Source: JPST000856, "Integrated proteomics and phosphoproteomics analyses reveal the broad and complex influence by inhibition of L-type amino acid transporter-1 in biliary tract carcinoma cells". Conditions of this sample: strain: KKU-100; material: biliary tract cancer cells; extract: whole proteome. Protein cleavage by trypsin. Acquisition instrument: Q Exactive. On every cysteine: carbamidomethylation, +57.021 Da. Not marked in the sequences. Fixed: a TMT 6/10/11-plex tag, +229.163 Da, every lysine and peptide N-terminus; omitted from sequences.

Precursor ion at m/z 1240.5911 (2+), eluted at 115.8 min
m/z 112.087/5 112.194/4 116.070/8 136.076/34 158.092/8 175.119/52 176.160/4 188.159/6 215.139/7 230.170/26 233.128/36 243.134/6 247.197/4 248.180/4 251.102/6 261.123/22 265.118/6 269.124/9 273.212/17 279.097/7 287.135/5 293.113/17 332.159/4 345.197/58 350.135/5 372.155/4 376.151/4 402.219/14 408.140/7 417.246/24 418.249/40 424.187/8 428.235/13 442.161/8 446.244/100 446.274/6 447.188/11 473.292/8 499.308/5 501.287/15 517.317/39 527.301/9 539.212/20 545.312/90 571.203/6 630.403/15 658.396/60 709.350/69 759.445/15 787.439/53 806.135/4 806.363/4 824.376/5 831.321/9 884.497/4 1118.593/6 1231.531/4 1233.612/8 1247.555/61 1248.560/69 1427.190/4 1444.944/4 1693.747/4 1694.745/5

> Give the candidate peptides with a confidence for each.
DTVLEPYADPYYDYEIER, 99%

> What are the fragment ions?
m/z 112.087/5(imm(R-NH3)) 112.194/4(unassigned) 116.070/8(unassigned) 136.076/34(imm(Y)) 158.092/8(y1-NH3) 175.119/52(y1) 176.160/4(unassigned) 188.159/6(unassigned) 215.139/7(internal-LE-CO) 230.170/26(tag ion) 233.128/36(internal-PY-CO) 243.134/6(internal-LE) 247.197/4(unassigned) 248.180/4(unassigned) 251.102/6(internal-YD-CO) 261.123/22(internal-PY) 265.118/6(internal-YE-CO) 269.124/9(unassigned) 273.212/17(unassigned) 279.097/7(internal-YD) 287.135/5(y2-NH3) 293.113/17(internal-YE) 332.159/4(internal-PYA) 345.197/58(b1) 350.135/5(internal-YAD) 372.155/4(unassigned) 376.151/4(internal-DPY) 402.219/14(unassigned) 408.140/7(internal-DYE) 417.246/24(y3) 418.249/40(a2) 424.187/8(internal-PYY) 428.235/13(b2-H2O) 442.161/8(internal-YYD) 446.244/100(b2) 446.274/6(unassigned) 447.188/11(internal-PYAD) 473.292/8(unassigned) 499.308/5(unassigned) 501.287/15(unassigned) 517.317/39(a3) 527.301/9(b3-H2O) 539.212/20(internal-DPYY) 545.312/90(b3) 571.203/6(internal-YDYE) 630.403/15(a4) 658.396/60(b4) 709.350/69(y5) 759.445/15(a5) 787.439/53(b5) 806.135/4(unassigned) 806.363/4(y6-H2O) 824.376/5(y6) 831.321/9(internal-PYYDYE) 884.497/4(b6) 1118.593/6(b8) 1231.531/4(unassigned) 1233.612/8(b9) 1247.555/61(y9) 1248.560/69(y9 isotope) 1427.190/4(unassigned) 1444.944/4(unassigned) 1693.747/4(y13) 1694.745/5(y13 isotope)

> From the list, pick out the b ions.
b1, b2, b3, b4, b5, b6, b8 and b9.

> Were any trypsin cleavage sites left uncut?
None were missed.

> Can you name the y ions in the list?
y1, y3, y5, y6, y9 and y13.

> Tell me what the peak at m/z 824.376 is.
You are looking at y6 at m/z 824.376, which corresponds to the last 6 residues (DYEIER), charge 1+.